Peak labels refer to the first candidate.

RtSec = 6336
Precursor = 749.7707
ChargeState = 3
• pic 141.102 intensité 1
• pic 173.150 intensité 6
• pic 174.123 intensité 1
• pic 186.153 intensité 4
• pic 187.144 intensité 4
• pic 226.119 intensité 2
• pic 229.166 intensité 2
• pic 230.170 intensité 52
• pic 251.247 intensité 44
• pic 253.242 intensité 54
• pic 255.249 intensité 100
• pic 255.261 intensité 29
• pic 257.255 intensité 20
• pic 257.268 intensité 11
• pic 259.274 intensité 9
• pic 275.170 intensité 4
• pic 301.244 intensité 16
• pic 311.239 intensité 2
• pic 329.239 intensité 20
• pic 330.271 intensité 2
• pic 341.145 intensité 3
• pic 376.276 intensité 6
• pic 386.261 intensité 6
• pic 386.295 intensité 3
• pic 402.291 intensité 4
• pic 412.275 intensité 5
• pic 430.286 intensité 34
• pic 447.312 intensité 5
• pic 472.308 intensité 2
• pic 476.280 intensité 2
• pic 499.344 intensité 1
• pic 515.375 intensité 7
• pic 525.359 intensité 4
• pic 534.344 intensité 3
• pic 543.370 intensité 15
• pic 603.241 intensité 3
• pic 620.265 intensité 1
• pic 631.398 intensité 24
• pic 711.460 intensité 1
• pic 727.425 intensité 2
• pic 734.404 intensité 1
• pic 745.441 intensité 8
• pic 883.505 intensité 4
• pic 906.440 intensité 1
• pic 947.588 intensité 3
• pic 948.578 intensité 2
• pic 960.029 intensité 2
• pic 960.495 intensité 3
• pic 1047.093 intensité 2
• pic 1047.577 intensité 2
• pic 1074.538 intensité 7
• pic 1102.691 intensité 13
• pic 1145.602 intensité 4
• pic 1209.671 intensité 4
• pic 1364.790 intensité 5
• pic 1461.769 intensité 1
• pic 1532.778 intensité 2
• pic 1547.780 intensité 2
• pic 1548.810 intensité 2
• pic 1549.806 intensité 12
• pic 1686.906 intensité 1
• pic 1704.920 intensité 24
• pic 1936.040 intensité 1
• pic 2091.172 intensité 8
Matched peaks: 226.119 [PAG internal], 230.170 [tag ion], 301.244 [a1+], 329.239 [b1+], 341.145 [PAGD internal], 376.276 [y1+], 402.291 [a2+], 412.275 [b2-H2O+], 430.286 [b2+], 447.312 [y2+], 515.375 [a3+], 525.359 [b3-H2O+], 534.344 [y3+], 543.370 [b3+], 603.241 [PAGDFD internal], 631.398 [y4+], 711.460 [b5+], 727.425 [y5-H2O+], 734.404 [FDK[TMT6plex]N internal], 745.441 [y5+], 883.505 [b7+], 960.029 [y14++], 1102.691 [y6+], 1145.602 [b9+], 1364.790 [y8+], 1686.906 [y12-H2O+], 1704.920 [y12+]
Ranking:
1. [TMT6plex]-VTIPAGDFDK[TMT6plex]NPSAK[TMT6plex]: 99%
Modified residues: a TMT 6/10/11-plex tag on the N-terminus, a TMT 6/10/11-plex tag on K10 and a TMT 6/10/11-plex tag on K15
Molecular formula: C93[13C]12H170N21[15N]3O29
Monoisotopic mass: 2246.2879 Da
Share of listed intensity explained: 43%
Backbone bonds with an ion: 11 of 14
Neutral mass: 2246.290 Da

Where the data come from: Species: Cyprinodon variegatus. Sample details: run type: fraction series; material: liver; sex: male; TMT mix: 5 ethinyl estradiol 100 ng/L pools and 5 solvent control (DMSO) pools; time: 7 days exposure. The sample was digested using trypsin. Spectrometer: LTQ Orbitrap Elite.